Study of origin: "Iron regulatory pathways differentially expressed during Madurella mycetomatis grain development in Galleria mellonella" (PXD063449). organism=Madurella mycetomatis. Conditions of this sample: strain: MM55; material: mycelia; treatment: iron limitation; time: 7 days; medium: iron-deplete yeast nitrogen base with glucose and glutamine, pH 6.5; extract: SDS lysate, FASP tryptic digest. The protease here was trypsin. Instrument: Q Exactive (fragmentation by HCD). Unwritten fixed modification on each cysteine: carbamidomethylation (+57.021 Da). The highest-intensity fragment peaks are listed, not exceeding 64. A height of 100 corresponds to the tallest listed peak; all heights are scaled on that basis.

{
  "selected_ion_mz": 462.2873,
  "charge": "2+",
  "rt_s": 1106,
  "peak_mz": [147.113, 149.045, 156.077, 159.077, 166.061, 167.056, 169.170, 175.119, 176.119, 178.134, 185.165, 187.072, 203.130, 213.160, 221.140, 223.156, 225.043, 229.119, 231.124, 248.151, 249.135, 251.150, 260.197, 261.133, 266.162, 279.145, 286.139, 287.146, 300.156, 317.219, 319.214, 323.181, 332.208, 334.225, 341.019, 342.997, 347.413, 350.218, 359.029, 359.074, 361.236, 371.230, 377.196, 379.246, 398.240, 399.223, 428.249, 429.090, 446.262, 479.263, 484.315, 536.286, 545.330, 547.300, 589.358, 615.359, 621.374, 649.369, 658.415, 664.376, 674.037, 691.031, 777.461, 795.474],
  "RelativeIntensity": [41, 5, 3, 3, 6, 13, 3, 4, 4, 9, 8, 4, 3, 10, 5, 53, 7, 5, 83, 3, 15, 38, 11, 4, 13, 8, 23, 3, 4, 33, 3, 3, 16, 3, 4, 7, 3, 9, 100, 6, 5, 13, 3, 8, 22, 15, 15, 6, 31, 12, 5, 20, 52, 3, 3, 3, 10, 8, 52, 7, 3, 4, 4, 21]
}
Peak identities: y1 = 147.113 | b2-18 = 248.151 | b2-17 = 249.135 | y2 = 260.197 | b2 = 266.162 | int(VEG) = 286.139 | int(EGL) = 300.156 | y3 = 317.219 | int(HIV) = 350.218 | b3-18 = 361.236 | b3 = 379.246 | y7^2 = 398.240 | int(IVEG) = 399.223 | y4-18 = 428.249 | y4 = 446.262 | int(HIVE) = 479.263 | y5 = 545.330 | y6 = 658.415 | b6 = 664.376 | b7 = 777.461 | y7 = 795.474
Top candidate: KHIVEGLK
Match confidence: 99%
Theoretical neutral mass: 922.5600 Da
Precursor mass error: +0.0 ppm
Bond coverage: 7 of 7
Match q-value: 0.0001
From protein: Voltage-gated potassium channel subunit beta (MMYC01_203403, A0A175WAC4)
Order taken from the database: none